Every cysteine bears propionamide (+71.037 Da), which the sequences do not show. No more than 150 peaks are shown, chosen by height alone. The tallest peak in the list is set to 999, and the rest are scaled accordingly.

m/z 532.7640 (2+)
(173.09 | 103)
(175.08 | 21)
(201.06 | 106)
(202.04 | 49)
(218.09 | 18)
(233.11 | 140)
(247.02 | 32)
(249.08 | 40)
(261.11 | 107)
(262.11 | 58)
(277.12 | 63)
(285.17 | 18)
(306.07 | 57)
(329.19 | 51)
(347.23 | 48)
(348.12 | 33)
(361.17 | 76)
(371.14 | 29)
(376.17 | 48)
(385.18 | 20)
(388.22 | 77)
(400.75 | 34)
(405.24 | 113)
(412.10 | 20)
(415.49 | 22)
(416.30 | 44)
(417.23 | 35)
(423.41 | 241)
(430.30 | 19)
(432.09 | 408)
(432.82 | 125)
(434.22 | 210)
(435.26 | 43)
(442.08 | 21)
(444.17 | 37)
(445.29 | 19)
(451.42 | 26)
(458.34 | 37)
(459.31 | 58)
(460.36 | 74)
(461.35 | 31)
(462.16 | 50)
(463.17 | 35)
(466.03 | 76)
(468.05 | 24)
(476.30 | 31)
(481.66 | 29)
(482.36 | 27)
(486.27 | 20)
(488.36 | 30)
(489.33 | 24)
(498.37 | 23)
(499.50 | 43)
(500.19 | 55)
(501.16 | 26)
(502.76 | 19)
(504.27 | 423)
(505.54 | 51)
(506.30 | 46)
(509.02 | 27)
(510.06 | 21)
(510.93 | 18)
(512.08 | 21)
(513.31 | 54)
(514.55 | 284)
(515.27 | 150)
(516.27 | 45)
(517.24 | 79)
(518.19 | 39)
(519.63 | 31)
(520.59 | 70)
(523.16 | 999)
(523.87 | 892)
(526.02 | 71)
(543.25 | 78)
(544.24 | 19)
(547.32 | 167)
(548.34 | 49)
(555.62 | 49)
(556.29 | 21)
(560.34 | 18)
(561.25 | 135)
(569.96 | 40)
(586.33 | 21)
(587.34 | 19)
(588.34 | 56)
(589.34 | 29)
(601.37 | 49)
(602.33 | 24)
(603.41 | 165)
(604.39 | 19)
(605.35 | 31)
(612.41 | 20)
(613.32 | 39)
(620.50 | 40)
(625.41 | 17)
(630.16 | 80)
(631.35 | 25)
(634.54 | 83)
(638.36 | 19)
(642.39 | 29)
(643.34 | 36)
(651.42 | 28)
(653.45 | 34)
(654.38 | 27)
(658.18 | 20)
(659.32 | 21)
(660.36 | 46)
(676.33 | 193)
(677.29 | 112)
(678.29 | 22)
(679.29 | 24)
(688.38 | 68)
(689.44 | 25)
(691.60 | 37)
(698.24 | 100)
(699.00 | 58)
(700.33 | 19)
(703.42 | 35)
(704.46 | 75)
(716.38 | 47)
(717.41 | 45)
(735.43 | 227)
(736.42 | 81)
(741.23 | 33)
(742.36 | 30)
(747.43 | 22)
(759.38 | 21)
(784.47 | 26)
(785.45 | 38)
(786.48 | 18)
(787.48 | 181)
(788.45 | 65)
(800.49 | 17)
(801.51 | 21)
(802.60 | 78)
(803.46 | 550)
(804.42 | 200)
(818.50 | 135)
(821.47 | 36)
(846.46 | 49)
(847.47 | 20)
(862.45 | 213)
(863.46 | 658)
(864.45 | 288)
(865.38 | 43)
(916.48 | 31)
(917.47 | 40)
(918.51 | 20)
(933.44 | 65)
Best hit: MDNTVVVMR - confident, 99%
Mods: none; Formula: C43H77N13O14S2; Precursor error: -1.9 ppm; Bonds covered: 7 of 8; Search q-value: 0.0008; Measured neutral mass: 1063.513 Da; Stretches of unproven order: M1-D2
Peaks accounted for: 175.08 (y1 +R), 405.24 (y3 +VM), 504.27 (y4 +V), 603.41 (y5 +V), 704.46 (y6 +T), 818.50 (y7 +N), 247.02 (b2 +MD), 361.17 (b3 +N), 462.16 (b4 +T), 561.25 (b5 +V), 660.36 (b6 +V), 759.38 (b7 +V), 388.22 (y3-17), 916.48 (y8-17), 444.17 (b4-18), 543.25 (b5-18), 434.22 (a4), 862.45 (a8), 523.87 (precursor-18^2), 604.39 (y5+i)

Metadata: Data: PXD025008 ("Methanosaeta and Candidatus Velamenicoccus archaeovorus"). The sample: run type: fraction series; organism: Methanosaeta and Candidatus Velamenicoccus archaeovorus (enrichment culture); material: cells; medium: methanogenic medium with limonene as carbon source; fraction: gel slice 10. The protease here was trypsin. Precursors were fragmented using CID; instrument: LTQ Orbitrap Velos. MS2 resolution: low (0.5 m/z tolerance).